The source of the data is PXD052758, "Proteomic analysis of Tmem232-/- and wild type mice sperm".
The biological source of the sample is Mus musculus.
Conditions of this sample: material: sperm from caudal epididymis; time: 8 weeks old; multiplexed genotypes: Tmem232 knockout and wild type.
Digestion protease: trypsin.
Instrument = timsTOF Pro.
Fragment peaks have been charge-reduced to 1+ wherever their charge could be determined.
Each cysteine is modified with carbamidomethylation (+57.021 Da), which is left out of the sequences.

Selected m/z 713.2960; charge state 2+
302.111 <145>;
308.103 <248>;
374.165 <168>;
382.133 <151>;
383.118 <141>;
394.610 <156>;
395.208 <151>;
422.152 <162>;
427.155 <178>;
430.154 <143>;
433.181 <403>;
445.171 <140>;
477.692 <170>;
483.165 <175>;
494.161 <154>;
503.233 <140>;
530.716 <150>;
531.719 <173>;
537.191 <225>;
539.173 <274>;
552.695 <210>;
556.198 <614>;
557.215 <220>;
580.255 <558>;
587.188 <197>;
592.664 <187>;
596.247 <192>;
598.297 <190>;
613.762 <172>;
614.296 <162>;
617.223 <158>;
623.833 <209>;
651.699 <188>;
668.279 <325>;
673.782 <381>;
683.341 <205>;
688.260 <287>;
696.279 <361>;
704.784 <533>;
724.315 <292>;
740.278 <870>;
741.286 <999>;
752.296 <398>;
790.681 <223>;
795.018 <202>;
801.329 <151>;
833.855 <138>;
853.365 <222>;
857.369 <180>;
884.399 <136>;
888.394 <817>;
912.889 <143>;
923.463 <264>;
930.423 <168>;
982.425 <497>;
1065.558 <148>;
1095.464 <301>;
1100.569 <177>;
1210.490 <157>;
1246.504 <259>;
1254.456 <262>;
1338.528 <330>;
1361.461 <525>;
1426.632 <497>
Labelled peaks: y3 (433.181); y4 (580.255); y5 (740.278); y6 (853.365); y8 (1095.464); y9 (1210.490); b4 (445.171); b4-H2O (427.155); b5-NH3 (556.198); precursor-NH3++ (704.784)
Leading candidate: QSDNQICFNYH - near certain
Modified residues: only the fixed ones | Formula: C60H84N18O21S | Monoisotopic mass: 1424.5779 Da | Error: -0.3 ppm | Backbone bonds with an ion: 7 of 10 | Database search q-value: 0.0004 | Source protein: Mucin-2 (Muc5b, E9Q5I3) | Location: 2761-2771 | Organism: Mus musculus | Observed mass: 1424.577 Da | Stretches of unproven order: Q1-S2, N9-H11